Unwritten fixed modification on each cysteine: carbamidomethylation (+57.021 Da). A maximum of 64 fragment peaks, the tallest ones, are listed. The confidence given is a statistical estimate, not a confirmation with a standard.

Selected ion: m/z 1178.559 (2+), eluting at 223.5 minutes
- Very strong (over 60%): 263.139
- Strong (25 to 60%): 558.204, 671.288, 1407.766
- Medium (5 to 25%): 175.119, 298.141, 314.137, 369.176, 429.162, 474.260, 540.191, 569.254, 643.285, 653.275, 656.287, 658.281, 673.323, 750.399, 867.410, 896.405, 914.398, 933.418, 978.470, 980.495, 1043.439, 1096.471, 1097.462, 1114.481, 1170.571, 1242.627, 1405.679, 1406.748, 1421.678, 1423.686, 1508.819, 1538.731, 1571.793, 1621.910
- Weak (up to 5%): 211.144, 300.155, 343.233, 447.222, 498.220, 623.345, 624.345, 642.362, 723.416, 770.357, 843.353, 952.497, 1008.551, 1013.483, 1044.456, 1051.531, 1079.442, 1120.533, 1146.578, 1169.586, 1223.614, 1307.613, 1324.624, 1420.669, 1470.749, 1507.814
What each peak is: y2 +PF 263.139, y8 933.418, y11 +PLV 1242.627, b3 +AEP 298.141, b5 +EA 498.220, b6 +A 569.254, b7 +S 656.287, b10 +W[Oxidation]NA 1043.439, b11 +A 1114.481, b13 +PL 1324.624, b14 +V 1423.686, b11-H2O 1096.471, b11-NH3 1097.462, b14-H2O 1405.679, int(PDT) 314.137, int(PEAA) 369.176, int(PDTD) 429.162, int(PDTDE) 558.204, int(PLVPDT) 623.345, int(PEAASW[Oxidation]) 658.281, int(PDTDEI) 671.288
Ranking:
1. AEPEAASW[Oxidation]NAAPLVPDTDEIPF	low, 40%
2. none of these	low, 60%
Observed mass: 2355.103 Da

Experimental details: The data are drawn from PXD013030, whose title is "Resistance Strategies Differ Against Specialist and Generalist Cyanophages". Conditions of this sample: organism: Synechococcus; treatment: cyanophage infection. Protein cleavage by trypsin. The fragmentation method was HCD, and the measurements were made on Q Exactive.